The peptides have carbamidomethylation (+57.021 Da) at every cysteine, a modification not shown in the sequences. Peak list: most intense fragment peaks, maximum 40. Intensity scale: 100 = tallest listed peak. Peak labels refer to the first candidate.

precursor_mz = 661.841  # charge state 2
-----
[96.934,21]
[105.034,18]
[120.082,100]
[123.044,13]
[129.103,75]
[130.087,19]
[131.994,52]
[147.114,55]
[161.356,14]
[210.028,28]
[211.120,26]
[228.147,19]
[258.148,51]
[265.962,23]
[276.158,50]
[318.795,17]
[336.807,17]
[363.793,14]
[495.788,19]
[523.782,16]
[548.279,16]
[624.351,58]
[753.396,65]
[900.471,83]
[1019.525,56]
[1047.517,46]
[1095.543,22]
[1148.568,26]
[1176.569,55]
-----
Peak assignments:
Imm-F: 120.082
b8: 900.471
y1-H2O: 129.103
b7: 753.396
b6: 624.351
y1: 147.114
b10: 1176.569
y2-H2O: 258.148
y2: 276.158
b2-NH3: 211.120
y9: 1095.543
y1-NH3: 130.087
b2: 228.147
y9++: 548.279
Best hit: ARPALDEFFEK
Estimated confidence: 99%
Mods: none; Share of listed intensity explained: 65%; Cleavages seen: 6 of 10; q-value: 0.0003; Order taken from the database: A1-R2, P3-D6

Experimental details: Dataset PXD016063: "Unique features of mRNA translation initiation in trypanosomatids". Species listed for the study: Leishmania tarentolae and Trypanosoma cruzi strain CL Brener. The study determines the cryo-EM structure of the 43S pre-initiation complex from Trypanosoma cruzi and compares features with mammals. Mass spectrometry identified the protein composition of purified initiation complexes, including a kinetoplastid-specific DDX60-like helicase. Proteolysis: trypsin. The instrument used was Q Exactive.